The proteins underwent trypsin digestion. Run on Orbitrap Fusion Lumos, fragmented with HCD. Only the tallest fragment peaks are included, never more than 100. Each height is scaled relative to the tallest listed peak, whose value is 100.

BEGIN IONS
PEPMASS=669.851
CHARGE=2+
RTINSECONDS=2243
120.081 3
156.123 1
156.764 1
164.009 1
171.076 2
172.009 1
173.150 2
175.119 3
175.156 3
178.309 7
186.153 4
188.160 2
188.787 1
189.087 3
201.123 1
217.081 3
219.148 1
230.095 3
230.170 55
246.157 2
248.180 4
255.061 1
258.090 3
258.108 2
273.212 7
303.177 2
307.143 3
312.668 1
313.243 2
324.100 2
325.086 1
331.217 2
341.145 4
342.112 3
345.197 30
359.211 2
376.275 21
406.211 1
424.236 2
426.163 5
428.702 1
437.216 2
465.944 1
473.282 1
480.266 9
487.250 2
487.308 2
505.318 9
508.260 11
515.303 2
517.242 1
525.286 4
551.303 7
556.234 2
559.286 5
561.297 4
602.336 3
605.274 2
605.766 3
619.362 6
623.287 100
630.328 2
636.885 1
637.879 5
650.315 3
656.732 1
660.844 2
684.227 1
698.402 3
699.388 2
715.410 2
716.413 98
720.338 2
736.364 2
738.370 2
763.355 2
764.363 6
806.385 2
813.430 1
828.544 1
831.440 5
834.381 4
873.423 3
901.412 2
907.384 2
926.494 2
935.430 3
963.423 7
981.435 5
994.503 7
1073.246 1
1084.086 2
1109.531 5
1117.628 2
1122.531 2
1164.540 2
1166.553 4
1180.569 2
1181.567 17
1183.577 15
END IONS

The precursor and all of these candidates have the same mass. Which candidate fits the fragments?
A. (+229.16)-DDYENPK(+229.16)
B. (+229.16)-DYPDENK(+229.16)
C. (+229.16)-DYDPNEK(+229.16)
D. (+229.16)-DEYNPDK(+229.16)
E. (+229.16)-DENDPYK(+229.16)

C fits best. How many b and y ions does each candidate match? 6 for A, 8 for B, 12 for C, 4 for D and 4 for E.

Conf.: 0.99
Assigned peaks: b3 (623.287), y4 (716.413), cleaved tag (230.170), b1 (345.197), y1 (376.275), b2 (508.260), a2 (480.266), y2 (505.318), b6 (963.423), y6 (994.503), y3 (619.362), y5 (831.440), int. PNE (341.145), b5 (834.381), a6 (935.430), y3-NH3 (602.336), y4-H2O (698.402), precursor-H2O++ (660.844), y4-NH3 (699.388), a5 (806.385), b4 (720.338), b3-H2O (605.274), y2-H2O (487.308), y5-H2O (813.430)